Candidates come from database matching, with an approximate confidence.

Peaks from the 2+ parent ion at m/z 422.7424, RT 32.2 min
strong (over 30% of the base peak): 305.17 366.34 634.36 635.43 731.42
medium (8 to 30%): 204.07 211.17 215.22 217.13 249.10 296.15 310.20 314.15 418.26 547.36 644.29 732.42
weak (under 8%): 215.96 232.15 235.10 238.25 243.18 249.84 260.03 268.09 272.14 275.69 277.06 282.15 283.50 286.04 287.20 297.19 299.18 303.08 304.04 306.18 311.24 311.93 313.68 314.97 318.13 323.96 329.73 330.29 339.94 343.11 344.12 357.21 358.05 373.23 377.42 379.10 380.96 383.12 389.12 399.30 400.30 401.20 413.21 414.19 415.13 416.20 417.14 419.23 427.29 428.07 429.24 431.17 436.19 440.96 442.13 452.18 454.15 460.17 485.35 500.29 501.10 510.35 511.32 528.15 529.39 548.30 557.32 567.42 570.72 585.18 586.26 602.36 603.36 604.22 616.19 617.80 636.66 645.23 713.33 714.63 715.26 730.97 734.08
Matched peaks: 204.07 is y2 +GK | 305.17 is y3 +T | 418.26 is y4 +I | 547.36 is y5 +E | 634.36 is y6 +S | 731.42 is y7 +P | 366.34 is y7^2+ | 211.17 is b2 +LP | 427.29 is b4 +SE | 287.20 is y3-H2O | 419.23 is y4 13C | 548.30 is y5 13C | 635.43 is y6 13C | 732.42 is y7 13C
Leading candidate: LPSEITGK
P(correct): 99%
Modifications: none; Formula: C37H65N9O13; Calculated mass: 843.4702 Da; Precursor mass error: +0.1 ppm; Backbone bonds with an ion: 6 of 7

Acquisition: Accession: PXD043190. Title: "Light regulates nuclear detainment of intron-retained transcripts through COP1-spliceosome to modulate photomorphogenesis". Sample: Arabidopsis thaliana. Sample conditions: genotype: DCS5 overexpression (YFP tag); treatment: immunoprecipitation bait DCS5 (YFP tag). Digest: trypsin. How were the spectra acquired? On Orbitrap Fusion, using HCD. Low-resolution MS/MS; allow 0.5 m/z on fragment masses.